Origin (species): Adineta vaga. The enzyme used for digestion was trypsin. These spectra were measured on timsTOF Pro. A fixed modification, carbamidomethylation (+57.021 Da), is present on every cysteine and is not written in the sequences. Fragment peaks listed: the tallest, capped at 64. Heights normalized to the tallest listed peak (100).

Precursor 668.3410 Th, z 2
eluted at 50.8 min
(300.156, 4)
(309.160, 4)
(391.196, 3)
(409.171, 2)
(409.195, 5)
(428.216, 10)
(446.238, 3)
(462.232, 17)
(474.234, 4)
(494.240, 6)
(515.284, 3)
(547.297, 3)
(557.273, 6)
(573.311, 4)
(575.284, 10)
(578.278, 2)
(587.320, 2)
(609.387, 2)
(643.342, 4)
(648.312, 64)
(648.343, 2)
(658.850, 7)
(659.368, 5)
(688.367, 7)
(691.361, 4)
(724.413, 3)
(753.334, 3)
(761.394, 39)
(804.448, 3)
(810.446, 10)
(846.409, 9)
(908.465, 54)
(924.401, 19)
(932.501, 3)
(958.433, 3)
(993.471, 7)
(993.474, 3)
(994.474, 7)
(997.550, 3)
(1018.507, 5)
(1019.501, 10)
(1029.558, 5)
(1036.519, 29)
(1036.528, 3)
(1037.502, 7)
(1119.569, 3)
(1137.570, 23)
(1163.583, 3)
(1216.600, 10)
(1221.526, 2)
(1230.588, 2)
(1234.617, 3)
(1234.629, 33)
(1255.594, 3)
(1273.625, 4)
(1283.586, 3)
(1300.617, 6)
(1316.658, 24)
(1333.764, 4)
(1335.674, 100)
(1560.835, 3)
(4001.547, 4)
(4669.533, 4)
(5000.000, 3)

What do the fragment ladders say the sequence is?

Neutral precursor mass: 1334.667 Da, from m/z 668.3410 at charge 2+.

y series | from C-terminus | start H2O + H+ (19.018):
y ion 391.196: +372.178 = perhaps W + W
y ion 462.232: +71.036 = A
y ion 648.312: +186.080 = W
y ion 761.394: +113.082 = L/I
y ion 908.465: +147.071 = F
y ion 1036.519: +128.054 = Q
y ion 1137.570: +101.051 = T
y ion 1234.617: +97.047 = P
MH+ exceeds the last y ion by 101.06, corresponding to T

b series, N-terminal end first, starting from the mass of a proton (1.007):
b ion 300.156: +299.149 = a gap that could be L/I + W
b ion 428.216: +128.060 = Q
b ion 575.284: +147.068 = F
b ion 688.367: +113.083 = L/I

Reading, N- to C-terminus: TPTQFLWA<gap 372.178> (unresolved stretches are given as masses). Each L may be isoleucine.

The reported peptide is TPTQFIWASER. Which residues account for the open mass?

372.178 = SER (calculated 372.176)
Calculated mass 1334.662 Da; observed 1334.667 Da.

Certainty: near certain
Explained peaks: p = 1335.67, y5 = 648.31, y7 = 908.47, y6 = 761.39, y8 = 1036.52, y9 = 1137.57, y4 = 462.23, b5 = 575.28, b4 = 428.22, y8-NH3 = 1019.50, b6 = 688.37, b5-H2O = 557.27, y8-H2O = 1018.51, b3 = 300.16, PTQF internal = 474.23, y9-H2O = 1119.57, y10 = 1234.62, y3 = 391.20, PTQFI internal = 587.32
Probably mixed in: LDALGNQMDGFR/2 at m/z 668.82, with y4 = 494.24, y6 = 753.33, y8 = 924.40, b9 = 958.43